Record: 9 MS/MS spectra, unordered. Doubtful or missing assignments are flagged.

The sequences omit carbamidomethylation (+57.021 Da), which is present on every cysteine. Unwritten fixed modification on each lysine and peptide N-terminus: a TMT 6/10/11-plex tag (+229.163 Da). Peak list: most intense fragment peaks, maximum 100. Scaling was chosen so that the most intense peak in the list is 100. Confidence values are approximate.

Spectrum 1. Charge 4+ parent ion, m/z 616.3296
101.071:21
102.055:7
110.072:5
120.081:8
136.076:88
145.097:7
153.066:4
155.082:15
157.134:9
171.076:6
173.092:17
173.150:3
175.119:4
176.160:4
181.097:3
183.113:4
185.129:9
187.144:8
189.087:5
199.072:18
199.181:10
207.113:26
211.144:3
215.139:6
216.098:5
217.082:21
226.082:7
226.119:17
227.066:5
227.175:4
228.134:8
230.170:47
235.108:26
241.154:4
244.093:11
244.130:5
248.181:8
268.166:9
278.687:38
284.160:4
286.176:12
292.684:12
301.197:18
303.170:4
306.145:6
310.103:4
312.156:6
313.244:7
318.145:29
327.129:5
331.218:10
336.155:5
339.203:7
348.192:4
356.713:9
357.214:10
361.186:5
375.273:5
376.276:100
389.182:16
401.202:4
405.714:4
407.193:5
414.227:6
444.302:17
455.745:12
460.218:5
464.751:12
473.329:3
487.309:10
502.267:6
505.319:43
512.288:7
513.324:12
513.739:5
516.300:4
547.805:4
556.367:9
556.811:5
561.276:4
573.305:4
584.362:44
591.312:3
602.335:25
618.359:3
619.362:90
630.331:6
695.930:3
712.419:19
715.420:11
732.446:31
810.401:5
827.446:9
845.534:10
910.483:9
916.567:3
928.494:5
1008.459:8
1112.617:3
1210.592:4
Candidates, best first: no reliable match

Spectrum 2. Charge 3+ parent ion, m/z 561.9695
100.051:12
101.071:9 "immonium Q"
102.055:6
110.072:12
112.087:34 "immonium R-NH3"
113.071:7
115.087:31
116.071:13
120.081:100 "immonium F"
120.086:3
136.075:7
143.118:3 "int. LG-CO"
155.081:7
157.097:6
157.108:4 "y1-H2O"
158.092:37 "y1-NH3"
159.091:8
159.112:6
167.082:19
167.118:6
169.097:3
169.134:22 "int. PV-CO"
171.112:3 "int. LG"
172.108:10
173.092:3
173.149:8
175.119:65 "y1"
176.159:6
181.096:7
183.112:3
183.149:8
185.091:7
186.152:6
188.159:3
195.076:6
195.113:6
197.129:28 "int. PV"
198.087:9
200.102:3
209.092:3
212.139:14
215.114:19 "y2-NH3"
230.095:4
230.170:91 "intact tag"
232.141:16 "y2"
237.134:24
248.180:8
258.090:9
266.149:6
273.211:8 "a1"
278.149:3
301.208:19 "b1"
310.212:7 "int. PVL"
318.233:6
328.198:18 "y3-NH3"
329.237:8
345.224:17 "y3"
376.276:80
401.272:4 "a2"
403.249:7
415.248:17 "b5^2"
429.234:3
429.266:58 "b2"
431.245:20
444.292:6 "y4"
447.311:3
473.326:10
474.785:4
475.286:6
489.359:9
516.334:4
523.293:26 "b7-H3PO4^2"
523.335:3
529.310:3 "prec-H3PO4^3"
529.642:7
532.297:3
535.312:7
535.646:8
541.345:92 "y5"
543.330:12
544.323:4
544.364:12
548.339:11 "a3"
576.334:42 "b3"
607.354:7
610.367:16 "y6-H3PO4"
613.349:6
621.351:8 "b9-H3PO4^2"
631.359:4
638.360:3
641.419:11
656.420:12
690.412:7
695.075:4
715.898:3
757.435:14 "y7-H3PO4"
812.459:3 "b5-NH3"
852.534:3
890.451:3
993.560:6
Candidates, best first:
  AQFPRFS[Phospho]PVLGR	99%

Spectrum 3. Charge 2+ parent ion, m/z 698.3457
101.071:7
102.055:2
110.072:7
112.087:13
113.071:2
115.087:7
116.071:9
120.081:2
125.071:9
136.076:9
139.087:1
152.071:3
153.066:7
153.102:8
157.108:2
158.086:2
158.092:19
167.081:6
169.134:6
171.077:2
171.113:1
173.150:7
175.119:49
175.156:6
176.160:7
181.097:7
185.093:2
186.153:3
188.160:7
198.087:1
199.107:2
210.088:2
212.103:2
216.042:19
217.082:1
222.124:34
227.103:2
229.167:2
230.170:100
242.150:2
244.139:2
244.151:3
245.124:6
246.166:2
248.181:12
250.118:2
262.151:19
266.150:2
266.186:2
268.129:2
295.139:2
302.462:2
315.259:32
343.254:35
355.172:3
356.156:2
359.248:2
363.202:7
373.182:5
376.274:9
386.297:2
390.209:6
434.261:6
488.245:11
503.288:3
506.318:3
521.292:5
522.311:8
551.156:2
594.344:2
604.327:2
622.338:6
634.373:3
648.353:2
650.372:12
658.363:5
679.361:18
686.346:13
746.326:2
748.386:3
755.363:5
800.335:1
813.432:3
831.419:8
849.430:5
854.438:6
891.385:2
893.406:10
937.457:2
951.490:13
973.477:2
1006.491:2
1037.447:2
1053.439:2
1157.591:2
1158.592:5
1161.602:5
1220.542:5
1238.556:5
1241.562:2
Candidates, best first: not identified

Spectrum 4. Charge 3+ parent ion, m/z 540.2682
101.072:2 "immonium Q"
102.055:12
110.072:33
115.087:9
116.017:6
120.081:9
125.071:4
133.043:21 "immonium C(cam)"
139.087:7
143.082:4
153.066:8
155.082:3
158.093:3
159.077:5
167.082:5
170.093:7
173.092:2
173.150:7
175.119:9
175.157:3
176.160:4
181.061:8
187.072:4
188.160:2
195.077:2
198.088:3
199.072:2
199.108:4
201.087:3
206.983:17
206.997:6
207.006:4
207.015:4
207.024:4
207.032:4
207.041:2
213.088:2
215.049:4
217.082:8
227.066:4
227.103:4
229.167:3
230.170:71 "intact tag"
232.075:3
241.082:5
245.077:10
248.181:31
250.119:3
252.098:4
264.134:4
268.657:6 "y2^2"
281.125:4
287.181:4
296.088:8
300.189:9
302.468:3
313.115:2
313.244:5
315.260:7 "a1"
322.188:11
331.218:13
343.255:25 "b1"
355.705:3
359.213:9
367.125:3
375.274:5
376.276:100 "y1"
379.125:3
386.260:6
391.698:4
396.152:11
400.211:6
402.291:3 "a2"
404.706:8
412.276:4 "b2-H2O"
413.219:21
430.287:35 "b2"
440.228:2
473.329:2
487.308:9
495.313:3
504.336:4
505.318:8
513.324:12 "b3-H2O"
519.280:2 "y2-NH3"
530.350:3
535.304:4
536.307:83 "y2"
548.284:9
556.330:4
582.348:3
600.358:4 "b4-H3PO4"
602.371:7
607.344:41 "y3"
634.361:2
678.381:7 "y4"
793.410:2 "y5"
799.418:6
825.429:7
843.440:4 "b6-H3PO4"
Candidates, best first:
  LSTS[Phospho]QDAACK	60%
  LST[Phospho]SQDAACK	30%
  LS[Phospho]TSQDAACK	5%

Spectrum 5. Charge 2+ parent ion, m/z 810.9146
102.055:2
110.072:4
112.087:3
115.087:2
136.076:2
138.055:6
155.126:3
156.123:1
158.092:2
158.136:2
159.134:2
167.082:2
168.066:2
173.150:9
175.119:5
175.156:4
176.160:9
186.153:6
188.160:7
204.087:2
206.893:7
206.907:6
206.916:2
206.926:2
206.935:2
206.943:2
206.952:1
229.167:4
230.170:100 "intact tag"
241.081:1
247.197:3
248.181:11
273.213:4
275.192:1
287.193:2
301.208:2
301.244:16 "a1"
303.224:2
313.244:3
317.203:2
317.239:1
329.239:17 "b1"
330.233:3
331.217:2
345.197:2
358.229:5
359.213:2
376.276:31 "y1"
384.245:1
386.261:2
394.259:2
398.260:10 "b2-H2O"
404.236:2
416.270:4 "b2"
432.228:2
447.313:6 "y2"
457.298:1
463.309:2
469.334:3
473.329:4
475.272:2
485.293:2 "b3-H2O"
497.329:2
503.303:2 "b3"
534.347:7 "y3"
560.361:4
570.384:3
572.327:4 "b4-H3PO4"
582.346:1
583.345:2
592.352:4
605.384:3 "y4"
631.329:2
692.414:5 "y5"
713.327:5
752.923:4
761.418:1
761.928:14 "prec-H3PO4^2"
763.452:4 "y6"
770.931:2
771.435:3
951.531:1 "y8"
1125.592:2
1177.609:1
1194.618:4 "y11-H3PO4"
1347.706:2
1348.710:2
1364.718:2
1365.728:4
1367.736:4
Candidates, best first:
  VSSS[Phospho]STASASAK	80%
  VS[Phospho]SSSTASASAK	5%
  VSS[Phospho]SSTASASAK	5%

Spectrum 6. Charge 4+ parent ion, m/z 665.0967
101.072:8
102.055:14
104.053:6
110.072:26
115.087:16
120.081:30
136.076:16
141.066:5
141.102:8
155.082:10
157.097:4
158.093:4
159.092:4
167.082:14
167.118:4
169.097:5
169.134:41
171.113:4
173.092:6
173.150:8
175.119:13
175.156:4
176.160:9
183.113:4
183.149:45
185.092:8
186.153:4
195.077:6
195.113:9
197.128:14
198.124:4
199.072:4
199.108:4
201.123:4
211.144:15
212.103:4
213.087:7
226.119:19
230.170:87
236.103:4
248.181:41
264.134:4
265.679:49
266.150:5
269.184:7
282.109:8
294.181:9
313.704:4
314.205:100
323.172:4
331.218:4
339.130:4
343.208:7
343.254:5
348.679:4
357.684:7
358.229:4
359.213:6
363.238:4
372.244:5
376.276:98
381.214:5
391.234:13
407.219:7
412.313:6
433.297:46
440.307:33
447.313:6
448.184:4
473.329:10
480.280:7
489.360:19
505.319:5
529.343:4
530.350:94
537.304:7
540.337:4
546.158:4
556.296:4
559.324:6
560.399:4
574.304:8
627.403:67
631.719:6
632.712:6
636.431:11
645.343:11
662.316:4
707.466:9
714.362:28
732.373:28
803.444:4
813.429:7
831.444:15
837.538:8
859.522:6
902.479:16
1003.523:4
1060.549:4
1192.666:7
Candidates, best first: no confident match

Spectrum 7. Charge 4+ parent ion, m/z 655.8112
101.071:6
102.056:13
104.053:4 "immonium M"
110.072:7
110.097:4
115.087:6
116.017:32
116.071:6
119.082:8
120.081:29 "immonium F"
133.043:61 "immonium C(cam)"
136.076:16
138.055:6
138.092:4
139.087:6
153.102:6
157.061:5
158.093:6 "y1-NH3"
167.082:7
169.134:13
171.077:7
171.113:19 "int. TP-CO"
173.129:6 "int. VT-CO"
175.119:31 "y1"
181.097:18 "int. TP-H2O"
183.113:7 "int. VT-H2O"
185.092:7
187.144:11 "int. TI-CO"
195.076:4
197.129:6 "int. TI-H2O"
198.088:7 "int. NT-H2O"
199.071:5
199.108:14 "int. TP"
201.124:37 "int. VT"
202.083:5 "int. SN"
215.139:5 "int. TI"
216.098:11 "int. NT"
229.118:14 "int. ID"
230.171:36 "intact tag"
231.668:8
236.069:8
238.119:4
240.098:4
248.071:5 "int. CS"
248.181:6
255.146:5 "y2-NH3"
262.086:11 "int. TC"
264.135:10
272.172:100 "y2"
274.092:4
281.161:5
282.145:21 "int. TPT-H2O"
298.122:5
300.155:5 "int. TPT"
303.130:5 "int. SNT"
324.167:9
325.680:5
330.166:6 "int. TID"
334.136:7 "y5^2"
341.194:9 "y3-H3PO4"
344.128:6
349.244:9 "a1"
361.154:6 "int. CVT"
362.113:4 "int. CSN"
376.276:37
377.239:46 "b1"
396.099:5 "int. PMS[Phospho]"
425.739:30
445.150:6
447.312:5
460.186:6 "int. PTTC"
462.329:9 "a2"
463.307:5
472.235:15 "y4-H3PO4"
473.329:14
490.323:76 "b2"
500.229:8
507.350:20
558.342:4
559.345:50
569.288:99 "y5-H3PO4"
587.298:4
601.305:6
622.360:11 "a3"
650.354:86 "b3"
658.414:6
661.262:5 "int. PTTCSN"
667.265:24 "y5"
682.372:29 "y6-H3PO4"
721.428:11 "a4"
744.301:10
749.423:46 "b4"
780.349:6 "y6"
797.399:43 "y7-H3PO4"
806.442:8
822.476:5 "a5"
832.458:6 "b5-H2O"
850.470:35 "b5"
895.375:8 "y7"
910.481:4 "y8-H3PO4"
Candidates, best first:
  FICVTPTTCSNTIDLPMS[Phospho]PR via the M+1 peak	99%

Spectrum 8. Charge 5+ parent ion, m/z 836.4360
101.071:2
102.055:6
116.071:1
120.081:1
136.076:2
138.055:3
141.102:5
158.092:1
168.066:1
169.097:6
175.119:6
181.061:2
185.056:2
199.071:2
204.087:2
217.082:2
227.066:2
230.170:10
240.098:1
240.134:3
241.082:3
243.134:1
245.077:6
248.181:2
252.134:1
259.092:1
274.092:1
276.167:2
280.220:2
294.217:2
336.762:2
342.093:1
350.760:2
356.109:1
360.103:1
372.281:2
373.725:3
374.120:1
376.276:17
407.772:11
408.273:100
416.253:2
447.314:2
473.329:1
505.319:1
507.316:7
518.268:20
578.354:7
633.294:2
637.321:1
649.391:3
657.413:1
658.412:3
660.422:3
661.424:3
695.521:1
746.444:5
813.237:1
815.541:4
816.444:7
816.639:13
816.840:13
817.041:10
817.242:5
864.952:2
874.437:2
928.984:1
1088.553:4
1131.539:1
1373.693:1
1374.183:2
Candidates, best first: none found

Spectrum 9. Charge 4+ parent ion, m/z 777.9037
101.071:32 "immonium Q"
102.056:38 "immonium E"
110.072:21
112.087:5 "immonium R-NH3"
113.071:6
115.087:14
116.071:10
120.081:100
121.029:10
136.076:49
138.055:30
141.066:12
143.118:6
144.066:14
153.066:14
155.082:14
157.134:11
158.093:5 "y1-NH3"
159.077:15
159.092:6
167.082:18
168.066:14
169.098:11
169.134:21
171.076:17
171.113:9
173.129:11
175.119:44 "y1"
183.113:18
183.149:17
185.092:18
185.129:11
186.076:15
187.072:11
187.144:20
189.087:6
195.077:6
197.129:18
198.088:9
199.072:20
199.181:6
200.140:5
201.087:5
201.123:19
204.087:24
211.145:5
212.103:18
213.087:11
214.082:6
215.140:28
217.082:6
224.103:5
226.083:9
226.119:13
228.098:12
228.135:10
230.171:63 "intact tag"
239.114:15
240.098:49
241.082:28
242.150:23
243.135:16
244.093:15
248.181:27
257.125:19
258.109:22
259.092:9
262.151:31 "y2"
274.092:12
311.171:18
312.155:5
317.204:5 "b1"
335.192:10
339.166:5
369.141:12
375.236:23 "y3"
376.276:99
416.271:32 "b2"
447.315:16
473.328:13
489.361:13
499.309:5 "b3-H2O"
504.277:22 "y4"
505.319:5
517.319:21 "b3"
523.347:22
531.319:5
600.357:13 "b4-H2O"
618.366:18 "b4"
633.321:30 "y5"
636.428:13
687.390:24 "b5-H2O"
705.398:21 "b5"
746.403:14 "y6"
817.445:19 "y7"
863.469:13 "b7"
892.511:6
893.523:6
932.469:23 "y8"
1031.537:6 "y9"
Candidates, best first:
  SVTTSASGSENLTLIQQEVDALEELSR via the M+2 peak	85%
  SVTTSASGSEN[Deamidated]LTLIQQEVDALEELSR via the M+1 peak	10%

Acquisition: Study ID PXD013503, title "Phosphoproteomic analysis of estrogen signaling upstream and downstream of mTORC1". Sample origin: Homo sapiens. The instrument in this experiment was Q Exactive.